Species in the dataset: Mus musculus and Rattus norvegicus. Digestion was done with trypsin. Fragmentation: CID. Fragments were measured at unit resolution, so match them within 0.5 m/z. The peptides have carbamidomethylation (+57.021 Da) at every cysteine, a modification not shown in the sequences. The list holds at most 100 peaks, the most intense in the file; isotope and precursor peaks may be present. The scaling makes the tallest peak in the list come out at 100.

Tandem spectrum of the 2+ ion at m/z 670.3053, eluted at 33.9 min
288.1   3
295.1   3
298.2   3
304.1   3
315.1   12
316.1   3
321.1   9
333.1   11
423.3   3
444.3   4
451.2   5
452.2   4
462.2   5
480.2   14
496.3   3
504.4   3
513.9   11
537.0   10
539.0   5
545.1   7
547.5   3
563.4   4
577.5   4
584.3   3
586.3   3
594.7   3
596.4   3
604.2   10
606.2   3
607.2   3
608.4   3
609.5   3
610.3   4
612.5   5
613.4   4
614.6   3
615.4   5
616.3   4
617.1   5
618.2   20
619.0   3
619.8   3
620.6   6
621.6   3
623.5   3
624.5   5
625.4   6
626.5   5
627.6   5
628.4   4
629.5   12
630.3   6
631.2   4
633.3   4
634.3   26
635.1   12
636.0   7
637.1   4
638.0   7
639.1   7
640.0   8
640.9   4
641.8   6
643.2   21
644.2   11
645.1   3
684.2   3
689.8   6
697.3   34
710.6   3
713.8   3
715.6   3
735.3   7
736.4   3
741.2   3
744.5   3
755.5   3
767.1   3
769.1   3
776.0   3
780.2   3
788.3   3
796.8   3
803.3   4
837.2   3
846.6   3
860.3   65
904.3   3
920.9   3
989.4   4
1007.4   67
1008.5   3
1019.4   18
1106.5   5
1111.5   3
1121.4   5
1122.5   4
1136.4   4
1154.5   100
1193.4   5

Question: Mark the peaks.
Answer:
mz,ion
321.1,y3 +SSK
537.0,y5 +TD
697.3,y6 +C
860.3,y7 +Y
1007.4,y8 +F
1154.5,y9 +F
333.1,b3 +GKF
480.2,b4 +F
643.2,b5 +Y
803.3,b6 +C
904.3,b7 +T
1019.4,b8 +D
1106.5,b9 +S
1193.4,b10 +S
304.1,y3-NH3
989.4,y8-H2O
1136.4,y9-H2O
315.1,b3-H2O
462.2,b4-H2O
644.2,b5 isotope
1008.5,y8 isotope

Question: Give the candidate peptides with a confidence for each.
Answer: GKFFYCTDSSK [high, 99%]

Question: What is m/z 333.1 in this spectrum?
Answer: What appears at m/z 333.1 is b3, namely the first 3 residues (GKF), charge 1+.